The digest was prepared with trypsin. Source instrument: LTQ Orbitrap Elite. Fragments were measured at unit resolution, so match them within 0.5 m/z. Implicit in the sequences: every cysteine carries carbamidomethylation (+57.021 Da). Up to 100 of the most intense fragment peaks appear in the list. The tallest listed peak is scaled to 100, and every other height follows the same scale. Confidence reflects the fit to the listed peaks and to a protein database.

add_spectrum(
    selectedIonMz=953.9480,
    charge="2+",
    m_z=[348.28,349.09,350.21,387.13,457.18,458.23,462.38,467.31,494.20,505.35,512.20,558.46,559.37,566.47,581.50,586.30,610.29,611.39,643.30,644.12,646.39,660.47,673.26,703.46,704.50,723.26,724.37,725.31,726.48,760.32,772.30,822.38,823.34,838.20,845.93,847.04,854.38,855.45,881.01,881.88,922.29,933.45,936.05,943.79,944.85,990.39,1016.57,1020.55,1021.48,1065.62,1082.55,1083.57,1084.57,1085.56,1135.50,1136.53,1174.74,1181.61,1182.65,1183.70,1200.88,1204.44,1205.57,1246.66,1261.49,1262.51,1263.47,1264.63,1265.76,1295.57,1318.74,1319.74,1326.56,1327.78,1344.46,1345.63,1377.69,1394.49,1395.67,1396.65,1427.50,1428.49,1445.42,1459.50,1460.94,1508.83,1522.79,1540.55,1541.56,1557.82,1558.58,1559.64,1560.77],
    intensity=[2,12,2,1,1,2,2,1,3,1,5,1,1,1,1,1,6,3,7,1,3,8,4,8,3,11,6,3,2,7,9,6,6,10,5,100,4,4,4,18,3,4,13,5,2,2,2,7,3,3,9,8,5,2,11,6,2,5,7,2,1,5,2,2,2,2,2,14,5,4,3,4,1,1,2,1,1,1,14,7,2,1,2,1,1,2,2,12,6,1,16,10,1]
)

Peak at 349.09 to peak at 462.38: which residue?
A difference of 113.29 is observed; it matches leucine or isoleucine (L/I), residue mass 113.08.

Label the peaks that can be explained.
y3 +PTK[Label:2H(4)] (349.09); y4 +L (462.38); y6 +PS (646.39); y7 +G (703.46); y9 +DD (933.45); y10 +S (1020.55); y11 +D (1135.50); y12 +E (1264.63); y13 +M (1395.67); y14 +L (1508.83); y16^2+ +PS (847.04); b5 (512.20); b6 +M (643.30); b7 +E (772.30); b11 (1204.44); b15 (1558.58); y12-H2O (1246.66); y16-H2O^2+ (838.20); b5-H2O (494.20); b14-H2O (1427.50); b15-H2O (1540.55); y3 iso1 (350.21); b6 iso1 (644.12); y7 iso1 (704.50); y10 iso1 (1021.48); y11 iso1 (1136.53); b11 iso1 (1205.57); y12 iso1 (1265.76); y13 iso1 (1396.65); b14-H2O iso1 (1428.49); b15-H2O iso1 (1541.56); b15 iso1 (1559.64)

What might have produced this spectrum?
VDPSLMEDSDDGPSLPTK[Label:2H(4)]
Reliability: high

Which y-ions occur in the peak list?
y3, y4, y6, y7, y9, y10, y11, y12, y13, y14 and y16.

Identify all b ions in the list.
b5, b6, b7, b11 and b15.

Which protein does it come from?
Protein RER1 (RER1, O15258), residues 87 to 104.